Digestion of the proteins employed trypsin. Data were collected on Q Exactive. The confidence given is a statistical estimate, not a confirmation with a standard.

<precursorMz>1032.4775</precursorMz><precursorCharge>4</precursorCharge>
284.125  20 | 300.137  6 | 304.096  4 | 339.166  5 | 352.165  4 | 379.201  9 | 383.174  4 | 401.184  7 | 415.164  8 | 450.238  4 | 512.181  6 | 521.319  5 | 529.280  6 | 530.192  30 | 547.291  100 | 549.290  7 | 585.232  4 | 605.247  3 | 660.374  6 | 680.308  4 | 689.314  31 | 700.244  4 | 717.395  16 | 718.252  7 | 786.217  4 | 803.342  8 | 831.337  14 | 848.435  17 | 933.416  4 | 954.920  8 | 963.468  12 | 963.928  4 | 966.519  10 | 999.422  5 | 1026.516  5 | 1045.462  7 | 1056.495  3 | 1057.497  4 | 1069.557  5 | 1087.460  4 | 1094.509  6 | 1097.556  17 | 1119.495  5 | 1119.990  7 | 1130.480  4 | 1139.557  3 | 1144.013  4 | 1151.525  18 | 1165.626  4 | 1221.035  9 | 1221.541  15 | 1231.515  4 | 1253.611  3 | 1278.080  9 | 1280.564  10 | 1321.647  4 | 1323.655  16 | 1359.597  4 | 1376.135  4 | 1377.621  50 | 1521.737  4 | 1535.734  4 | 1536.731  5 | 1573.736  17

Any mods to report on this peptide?
Yes. To be listed: carbamidomethylation on C16.

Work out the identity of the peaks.
379.201: y3 +MTK
450.238: y4 +A
547.291: y5 +P
660.374: y6 +I
717.395: y7 +G
848.435: y8 +M
963.468: y9 +D
1094.509: y10 +M
1151.525: y11 +G
1280.564: y12 +E
1377.621: y13 +P
689.314: y13 2+
1573.736: y15 +PV
521.319: b5
966.519: b9
1097.556: b10 +M
1323.655: b12 +PE
1535.734: b14 +PD
963.928: b18 2+
1045.462: b19 2+ +Y
1221.035: b22 2+ +FFG
529.280: y5-H2O
1359.597: y13-H2O
680.308: y13-H2O 2+
954.920: b18-H2O 2+
1069.557: a10
284.125: int PEG
300.137: int PAM
304.096: int GMD
352.165: int FFG
401.184: int PAMT
415.164: int PEGM
530.192: int PEGMD
1221.541: b22 2+ iso1
1536.731: b14 iso1

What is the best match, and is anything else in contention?
APVPRPGYQMPEPDGC(cam)SSYFFGLPVPEGMDMGIPAMTK 0.99